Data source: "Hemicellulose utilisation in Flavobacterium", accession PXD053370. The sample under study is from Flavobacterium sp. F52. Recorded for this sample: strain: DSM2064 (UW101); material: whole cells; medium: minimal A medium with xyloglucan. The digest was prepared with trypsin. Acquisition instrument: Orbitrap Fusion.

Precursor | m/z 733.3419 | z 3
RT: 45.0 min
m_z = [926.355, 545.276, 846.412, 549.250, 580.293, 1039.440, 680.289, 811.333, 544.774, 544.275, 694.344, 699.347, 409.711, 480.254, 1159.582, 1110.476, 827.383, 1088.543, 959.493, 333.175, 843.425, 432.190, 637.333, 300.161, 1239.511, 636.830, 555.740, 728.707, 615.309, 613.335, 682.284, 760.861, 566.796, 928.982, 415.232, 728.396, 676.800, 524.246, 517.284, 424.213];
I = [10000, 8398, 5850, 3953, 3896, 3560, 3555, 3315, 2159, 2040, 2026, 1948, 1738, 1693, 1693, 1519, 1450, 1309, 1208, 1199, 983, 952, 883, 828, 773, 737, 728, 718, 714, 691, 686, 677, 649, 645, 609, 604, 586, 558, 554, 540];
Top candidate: KDGMIPGFIEALDMMTDGEK
Reliability: 0.99
Modifications: none; Theoretical neutral mass: 2197.0105 Da; Precursor mass error: -3.0 ppm; Bonds covered: 12 of 19; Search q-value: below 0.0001; Observed mass: 2197.004 Da; Residues the ladder does not order: K1-M4, P6-G7, T16-D17, G18-K20
Explained peaks:
y3+: 333.175
internal IPGF: 415.232
b4+: 432.190
b9++: 480.254
internal PGFIE: 544.275
b10++: 544.774
b5+: 545.276
y5+: 549.250
y10++: 555.740
b11++: 580.293
internal PGFIEA: 615.309
b12++: 636.830
b12++ 13C: 637.333
y12++: 676.800
y6+: 680.289
b13++: 694.344
b7+: 699.347
y7+: 811.333
y15++: 827.383
b8+: 846.412
y8+: 926.355
b9+: 959.493
y9+: 1039.440
b10+: 1088.543
y10+: 1110.476
b11+: 1159.582
y11+: 1239.511